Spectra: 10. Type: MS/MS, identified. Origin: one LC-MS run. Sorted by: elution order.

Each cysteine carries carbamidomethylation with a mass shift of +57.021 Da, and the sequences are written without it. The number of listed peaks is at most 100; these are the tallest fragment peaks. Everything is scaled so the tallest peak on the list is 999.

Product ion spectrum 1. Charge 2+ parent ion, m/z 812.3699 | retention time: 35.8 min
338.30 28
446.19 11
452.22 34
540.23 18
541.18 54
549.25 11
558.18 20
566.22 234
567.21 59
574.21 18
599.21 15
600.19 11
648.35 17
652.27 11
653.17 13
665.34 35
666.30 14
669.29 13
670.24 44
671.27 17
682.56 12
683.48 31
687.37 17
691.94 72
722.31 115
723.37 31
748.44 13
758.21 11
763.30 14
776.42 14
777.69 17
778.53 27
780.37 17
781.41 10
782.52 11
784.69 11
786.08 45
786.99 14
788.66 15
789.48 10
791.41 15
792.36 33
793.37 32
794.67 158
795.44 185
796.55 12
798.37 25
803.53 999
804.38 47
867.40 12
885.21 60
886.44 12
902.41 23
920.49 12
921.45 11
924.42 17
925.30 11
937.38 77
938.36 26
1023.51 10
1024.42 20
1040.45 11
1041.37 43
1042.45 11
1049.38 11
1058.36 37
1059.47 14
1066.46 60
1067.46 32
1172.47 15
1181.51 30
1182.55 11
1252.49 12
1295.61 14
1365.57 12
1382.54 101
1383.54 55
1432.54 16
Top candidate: QISNDEQSGVNNYR
How sure: 0.99
Bonds covered: 9 of 13; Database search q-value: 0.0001; Stretches of unproven order: Q1-I2, S3-N4, Q7-S8, Y13-R14
Labelled peaks:
mz,ion
338.30,y2
452.22,y3
566.22,y4
665.34,y5
722.31,y6
937.38,y8
1066.46,y9
1181.51,y10
1382.54,y12
691.94,y12^2+
902.41,b8
1058.36,b10
792.36,y7-NH3
541.18,b5-NH3
670.24,b6-NH3
798.37,b7-NH3
885.21,b8-NH3
1041.37,b10-NH3
803.53,p-H2O^2+
567.21,y4 isotope
666.30,y5 isotope
671.27,b6-NH3 isotope
723.37,y6 isotope
938.36,y8 isotope
1042.45,b10-NH3 isotope
1059.47,b10 isotope
1067.46,y9 isotope
1182.55,y10 isotope
1383.54,y12 isotope

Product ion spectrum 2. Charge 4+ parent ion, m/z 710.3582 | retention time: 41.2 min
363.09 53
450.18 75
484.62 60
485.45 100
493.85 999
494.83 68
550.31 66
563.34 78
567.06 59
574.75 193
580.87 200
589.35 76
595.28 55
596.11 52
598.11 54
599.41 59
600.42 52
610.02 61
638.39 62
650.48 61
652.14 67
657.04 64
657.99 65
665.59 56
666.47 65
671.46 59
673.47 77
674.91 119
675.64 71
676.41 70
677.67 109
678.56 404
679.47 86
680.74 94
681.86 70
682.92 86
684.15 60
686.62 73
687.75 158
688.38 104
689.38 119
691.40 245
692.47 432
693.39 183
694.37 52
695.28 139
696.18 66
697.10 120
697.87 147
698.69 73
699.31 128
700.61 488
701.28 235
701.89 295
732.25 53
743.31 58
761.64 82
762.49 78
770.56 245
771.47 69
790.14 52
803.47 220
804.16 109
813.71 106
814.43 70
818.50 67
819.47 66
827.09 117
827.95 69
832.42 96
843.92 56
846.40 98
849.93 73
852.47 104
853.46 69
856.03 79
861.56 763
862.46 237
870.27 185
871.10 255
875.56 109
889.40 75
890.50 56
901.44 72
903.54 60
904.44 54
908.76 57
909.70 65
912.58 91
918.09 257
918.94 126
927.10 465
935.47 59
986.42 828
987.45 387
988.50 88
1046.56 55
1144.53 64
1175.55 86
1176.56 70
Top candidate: NTSKPSKPENEPTEISIPGQDANEKK
How sure: 0.99
Bonds covered: 10 of 25; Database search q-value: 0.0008; Stretches of unproven order: N1-S3, K4-K7, P8-E9, N10-E14, Q20-D21, A22-K26
Labelled peaks:
mz,ion
589.35,y5
832.42,y7
889.40,y8
986.42,y9
493.85,y9^2+
935.47,y17^2+
846.40,y23^3+
743.31,b7
485.45,b9^2+
770.56,b14^2+
827.09,b15^2+
580.87,b16^3+
927.10,b17^2+
861.56,b16-H2O^2+
918.09,b17-H2O^2+
987.45,y9 isotope

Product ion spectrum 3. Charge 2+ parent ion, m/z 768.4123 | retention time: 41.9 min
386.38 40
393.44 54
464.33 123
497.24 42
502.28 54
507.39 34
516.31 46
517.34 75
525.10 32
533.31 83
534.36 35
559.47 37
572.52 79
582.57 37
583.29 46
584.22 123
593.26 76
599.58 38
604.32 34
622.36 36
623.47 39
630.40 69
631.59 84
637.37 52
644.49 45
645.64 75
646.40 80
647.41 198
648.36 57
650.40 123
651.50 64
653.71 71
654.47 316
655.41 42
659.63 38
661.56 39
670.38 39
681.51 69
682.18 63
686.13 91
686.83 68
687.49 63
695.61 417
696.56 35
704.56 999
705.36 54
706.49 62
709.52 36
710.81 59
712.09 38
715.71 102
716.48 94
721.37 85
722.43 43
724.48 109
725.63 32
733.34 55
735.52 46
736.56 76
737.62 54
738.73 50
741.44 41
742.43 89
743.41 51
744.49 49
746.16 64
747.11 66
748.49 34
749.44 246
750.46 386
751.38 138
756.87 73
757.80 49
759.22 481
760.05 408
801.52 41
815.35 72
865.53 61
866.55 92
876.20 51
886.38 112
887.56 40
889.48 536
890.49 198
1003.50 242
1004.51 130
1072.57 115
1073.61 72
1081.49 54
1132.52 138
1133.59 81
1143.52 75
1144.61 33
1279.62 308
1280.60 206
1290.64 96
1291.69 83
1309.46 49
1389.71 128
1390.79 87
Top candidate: KKFENPAAGEAFVK
How sure: 0.99
Bonds covered: 12 of 13; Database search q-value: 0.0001; Stretches of unproven order: P6-A7
Labelled peaks:
mz,ion
464.33,y4
593.26,y5
650.40,y6
721.37,y7
889.48,y9
1003.50,y10
502.28,y10^2+
1132.52,y11
1279.62,y12
704.56,y13^2+
533.31,b4
647.41,b5
815.35,b7
886.38,b8
1072.57,b10
1143.52,b11
1290.64,b12
1389.71,b13
516.31,b4-NH3
630.40,b5-NH3
695.61,b13^2+ or y13-H2O^2+
759.22,p-H2O^2+
534.36,b4 isotope
648.36,b5 isotope
651.50,y6 isotope
722.43,y7 isotope
887.56,b8 isotope
890.49,y9 isotope
1004.51,y10 isotope
1073.61,b10 isotope
1133.59,y11 isotope
1144.61,b11 isotope
1280.60,y12 isotope
1291.69,b12 isotope
1390.79,b13 isotope

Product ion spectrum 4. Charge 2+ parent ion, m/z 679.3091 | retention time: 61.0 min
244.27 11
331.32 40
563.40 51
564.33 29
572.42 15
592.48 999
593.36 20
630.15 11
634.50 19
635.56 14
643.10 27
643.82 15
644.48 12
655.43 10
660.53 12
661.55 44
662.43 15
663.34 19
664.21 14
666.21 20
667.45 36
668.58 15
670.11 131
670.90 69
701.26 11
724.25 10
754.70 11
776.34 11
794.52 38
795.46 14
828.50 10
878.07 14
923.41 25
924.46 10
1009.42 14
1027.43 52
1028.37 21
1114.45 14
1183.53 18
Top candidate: SSPYECGFVSPK
How sure: 0.99
Bonds covered: 4 of 11; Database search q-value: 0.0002; Stretches of unproven order: P3-Y4, C6-V9, S10-K12
Labelled peaks:
mz,ion
331.32,y3
794.52,y7
923.41,y8
592.48,y10^2+
1027.43,b9
670.11,p-H2O^2+
795.46,y7 isotope
924.46,y8 isotope
1028.37,b9 isotope

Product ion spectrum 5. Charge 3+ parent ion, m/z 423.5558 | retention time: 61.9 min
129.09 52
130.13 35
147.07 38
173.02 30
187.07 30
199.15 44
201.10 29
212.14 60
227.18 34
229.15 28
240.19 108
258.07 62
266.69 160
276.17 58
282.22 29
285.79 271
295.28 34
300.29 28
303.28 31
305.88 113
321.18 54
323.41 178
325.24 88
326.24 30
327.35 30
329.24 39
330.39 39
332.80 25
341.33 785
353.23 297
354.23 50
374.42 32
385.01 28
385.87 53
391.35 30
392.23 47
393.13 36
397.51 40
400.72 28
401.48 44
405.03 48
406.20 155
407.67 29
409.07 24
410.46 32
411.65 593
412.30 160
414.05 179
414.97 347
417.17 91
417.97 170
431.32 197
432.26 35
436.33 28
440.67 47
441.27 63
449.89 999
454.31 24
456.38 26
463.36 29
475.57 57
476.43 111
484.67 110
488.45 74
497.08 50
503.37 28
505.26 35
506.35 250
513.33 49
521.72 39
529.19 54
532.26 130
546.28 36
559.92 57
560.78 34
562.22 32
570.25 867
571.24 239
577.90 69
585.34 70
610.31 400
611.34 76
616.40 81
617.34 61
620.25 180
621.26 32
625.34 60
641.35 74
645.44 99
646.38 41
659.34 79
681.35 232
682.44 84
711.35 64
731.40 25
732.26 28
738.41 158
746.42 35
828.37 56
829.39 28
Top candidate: EQIKEAFFEK
How sure: 0.99
Bonds covered: 6 of 9; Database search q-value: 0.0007; Stretches of unproven order: E1-Q2, K4-E5
Labelled peaks:
mz,ion
147.07,y1
276.17,y2
570.25,y4
285.79,y4^2+
641.35,y5
449.89,y7^2+
506.35,y8^2+
406.20,y3-NH3
240.19,b2-H2O
353.23,b3-H2O
610.31,b5-H2O
305.88,b5-H2O^2+
681.35,b6-H2O
341.33,b6-H2O^2+
414.97,b7-H2O^2+
571.24,y4 isotope
611.34,b5-H2O isotope
682.44,b6-H2O isotope

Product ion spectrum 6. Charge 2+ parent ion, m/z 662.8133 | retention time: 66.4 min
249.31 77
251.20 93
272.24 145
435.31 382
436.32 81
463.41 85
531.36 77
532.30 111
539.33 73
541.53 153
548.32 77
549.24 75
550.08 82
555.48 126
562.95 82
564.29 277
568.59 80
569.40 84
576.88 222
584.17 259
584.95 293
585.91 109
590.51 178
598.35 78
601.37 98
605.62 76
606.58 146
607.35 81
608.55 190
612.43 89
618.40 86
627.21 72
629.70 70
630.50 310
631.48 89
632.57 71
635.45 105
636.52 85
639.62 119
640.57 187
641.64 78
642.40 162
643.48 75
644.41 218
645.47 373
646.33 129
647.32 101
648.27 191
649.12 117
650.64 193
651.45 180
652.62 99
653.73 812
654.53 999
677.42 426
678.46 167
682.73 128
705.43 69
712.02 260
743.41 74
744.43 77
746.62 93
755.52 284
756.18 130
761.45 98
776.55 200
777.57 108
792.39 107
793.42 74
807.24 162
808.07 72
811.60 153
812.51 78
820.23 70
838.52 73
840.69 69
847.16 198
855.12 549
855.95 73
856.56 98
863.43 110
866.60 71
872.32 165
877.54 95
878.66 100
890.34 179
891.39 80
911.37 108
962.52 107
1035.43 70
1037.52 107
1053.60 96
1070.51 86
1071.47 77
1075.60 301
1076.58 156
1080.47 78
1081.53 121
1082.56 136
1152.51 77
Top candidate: TADCTVLEYPR
How sure: 0.99
Bonds covered: 9 of 10; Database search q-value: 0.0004; Stretches of unproven order: P10-R11
Labelled peaks:
mz,ion
272.24,y2
435.31,y3
564.29,y4
677.42,y5
776.55,y6
877.54,y7
1037.52,y8
1152.51,y9
576.88,y9^2+
612.43,y10^2+
549.24,b5
648.27,b6
761.45,b7
890.34,b8
1053.60,b9
531.36,b5-H2O
743.41,b7-H2O
872.32,b8-H2O
1035.43,b9-H2O
653.73,p-H2O^2+
436.32,y3 isotope
678.46,y5 isotope
777.57,y6 isotope
891.39,b8 isotope

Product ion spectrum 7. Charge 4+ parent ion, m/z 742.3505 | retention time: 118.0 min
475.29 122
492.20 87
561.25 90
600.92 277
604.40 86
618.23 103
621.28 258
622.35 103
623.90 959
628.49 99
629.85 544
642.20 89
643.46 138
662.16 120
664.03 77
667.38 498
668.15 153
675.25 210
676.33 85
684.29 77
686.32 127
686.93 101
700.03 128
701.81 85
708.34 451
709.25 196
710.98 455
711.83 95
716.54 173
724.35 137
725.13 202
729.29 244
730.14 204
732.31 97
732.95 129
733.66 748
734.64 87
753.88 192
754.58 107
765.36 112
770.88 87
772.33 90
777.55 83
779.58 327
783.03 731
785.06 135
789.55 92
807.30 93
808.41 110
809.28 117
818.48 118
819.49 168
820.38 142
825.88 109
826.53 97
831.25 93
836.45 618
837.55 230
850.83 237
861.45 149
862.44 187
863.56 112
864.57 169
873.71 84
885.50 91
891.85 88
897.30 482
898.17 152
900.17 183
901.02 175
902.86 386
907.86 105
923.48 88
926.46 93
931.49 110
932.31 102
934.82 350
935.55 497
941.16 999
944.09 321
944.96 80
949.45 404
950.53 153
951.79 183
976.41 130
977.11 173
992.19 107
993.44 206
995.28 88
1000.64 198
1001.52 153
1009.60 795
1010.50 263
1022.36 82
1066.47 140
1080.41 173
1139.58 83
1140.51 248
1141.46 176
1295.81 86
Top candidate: DHAVQEGLDHVGLWNQSMLQSEDVMK
How sure: 0.99
Bonds covered: 10 of 25; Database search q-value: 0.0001; Stretches of unproven order: D1-L13, N15-S17, D23-V24
Labelled peaks:
mz,ion
492.20,y4
621.28,y5
708.34,y6
949.45,y8
686.32,b13^2+
779.58,b14^2+
944.09,b17^2+
1009.60,b18^2+
710.98,b19^3+
783.03,b21^3+
897.30,b24^3+
941.16,b25^3+
931.49,y8-H2O
475.29,y4-NH3 or y8^2+
629.85,b12^2+ or b17^3+
836.45,y7 or b15^2+
622.35,y5 isotope
709.25,y6 isotope
950.53,y8 isotope

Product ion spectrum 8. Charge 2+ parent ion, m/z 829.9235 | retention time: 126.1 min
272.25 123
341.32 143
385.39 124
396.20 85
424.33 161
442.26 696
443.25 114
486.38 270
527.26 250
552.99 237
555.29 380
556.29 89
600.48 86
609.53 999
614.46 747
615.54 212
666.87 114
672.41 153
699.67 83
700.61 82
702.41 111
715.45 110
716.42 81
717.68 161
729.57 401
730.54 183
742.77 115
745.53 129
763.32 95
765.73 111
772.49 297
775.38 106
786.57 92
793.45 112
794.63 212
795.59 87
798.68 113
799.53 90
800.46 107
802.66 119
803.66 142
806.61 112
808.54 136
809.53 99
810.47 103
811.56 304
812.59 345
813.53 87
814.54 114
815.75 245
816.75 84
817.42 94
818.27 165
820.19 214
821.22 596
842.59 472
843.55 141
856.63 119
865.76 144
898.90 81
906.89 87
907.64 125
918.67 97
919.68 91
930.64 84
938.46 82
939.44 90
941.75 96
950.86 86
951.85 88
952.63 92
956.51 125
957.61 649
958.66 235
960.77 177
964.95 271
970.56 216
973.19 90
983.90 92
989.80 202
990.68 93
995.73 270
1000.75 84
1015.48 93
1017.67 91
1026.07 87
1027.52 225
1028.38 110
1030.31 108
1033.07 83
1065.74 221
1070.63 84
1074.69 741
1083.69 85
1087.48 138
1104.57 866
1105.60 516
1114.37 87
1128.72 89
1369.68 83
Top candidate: [Gln->pyro-Glu]-QNTDIFDLDKTLPR
How sure: 0.99
Bonds covered: 10 of 13; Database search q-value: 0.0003; Stretches of unproven order: Q1-N2, T3-D4, P13-R14
Labelled peaks:
mz,ion
272.25,y2
385.39,y3
486.38,y4
614.46,y5
729.57,y6
842.59,y7
957.61,y8
1104.57,y9
552.99,y9^2+
609.53,y10^2+
717.68,y12^2+
442.26,b4
555.29,b5
702.41,b6
817.42,b7
1027.52,b9-H2O
527.26,a5
821.22,p-H2O^2+
443.25,b4 isotope
556.29,b5 isotope
615.54,y5 isotope
730.54,y6 isotope
843.55,y7 isotope
958.66,y8 isotope
1028.38,b9-H2O isotope
1105.60,y9 isotope

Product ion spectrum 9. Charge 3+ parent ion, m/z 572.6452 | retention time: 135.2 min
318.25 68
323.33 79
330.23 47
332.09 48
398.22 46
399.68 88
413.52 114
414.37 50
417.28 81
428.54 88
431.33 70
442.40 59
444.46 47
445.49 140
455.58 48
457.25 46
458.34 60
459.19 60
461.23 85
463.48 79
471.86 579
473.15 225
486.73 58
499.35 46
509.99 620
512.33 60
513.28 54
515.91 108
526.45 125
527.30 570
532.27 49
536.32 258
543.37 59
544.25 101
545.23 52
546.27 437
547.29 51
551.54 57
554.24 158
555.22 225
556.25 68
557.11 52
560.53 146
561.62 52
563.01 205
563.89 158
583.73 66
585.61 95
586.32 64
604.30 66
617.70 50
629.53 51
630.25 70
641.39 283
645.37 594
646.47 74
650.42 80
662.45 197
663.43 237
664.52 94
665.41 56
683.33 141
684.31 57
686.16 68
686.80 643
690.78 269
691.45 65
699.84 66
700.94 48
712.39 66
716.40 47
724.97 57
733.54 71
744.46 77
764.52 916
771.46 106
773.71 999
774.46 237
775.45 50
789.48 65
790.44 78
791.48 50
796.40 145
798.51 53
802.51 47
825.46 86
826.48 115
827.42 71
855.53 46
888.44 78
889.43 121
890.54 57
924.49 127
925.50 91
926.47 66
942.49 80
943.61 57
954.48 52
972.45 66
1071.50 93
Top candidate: LDCEQKNGIIRITR
How sure: 0.95
Bonds covered: 4 of 13; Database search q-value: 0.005; Stretches of unproven order: L1-Q5, I9-R14
Labelled peaks:
mz,ion
942.49,y8
471.86,y8^2+
536.32,y9^2+
774.46,b6
888.44,b7
473.15,b8^2+
641.39,y5-NH3
771.46,y6 or b13^2+
775.45,b6 isotope
943.61,y8 isotope

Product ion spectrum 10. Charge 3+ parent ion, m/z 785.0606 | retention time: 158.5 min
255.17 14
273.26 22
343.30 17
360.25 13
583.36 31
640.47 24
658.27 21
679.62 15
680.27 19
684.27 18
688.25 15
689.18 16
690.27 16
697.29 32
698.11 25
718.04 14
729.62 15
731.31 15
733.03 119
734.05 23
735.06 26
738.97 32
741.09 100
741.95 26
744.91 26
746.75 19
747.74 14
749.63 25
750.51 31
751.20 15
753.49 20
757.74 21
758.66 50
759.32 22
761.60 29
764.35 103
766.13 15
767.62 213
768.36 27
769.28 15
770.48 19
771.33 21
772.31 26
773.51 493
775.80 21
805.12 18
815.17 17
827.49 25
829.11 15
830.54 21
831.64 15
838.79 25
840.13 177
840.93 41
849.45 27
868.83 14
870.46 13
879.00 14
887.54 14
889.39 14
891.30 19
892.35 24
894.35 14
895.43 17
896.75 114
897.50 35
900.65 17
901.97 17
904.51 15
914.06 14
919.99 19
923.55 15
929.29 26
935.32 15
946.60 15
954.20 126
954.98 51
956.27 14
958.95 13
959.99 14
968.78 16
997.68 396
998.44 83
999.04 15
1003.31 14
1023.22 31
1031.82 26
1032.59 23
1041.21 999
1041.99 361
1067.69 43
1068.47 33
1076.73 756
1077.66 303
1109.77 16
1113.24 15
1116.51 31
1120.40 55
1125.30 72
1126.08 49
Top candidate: NSASSDLLTAIDDMINKEFIR
How sure: 0.99
Bonds covered: 8 of 20; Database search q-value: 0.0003; Stretches of unproven order: N1-S2, L8-T9, I11-R21
Labelled peaks:
mz,ion
697.29,y11^2+
733.03,y12^2+
840.13,y14^2+
896.75,y15^2+
954.20,y16^2+
997.68,y17^2+
1041.21,y18^2+
1076.73,y19^2+
273.26,b3
741.09,y20-H2O^3+
658.27,b7-NH3
771.33,b8-NH3

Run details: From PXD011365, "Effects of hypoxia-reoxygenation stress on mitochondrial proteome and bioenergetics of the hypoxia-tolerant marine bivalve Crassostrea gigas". Sample origin: Magallana gigas. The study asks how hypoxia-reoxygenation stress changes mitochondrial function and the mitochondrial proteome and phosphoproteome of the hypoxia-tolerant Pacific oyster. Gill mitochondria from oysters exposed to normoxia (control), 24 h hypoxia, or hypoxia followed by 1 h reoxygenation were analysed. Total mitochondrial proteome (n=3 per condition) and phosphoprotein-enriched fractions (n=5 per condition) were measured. Proteins were proteolysed with trypsin. The peptide ions were fragmented by CID. Fragments were measured at unit resolution, so match them within 0.5 m/z.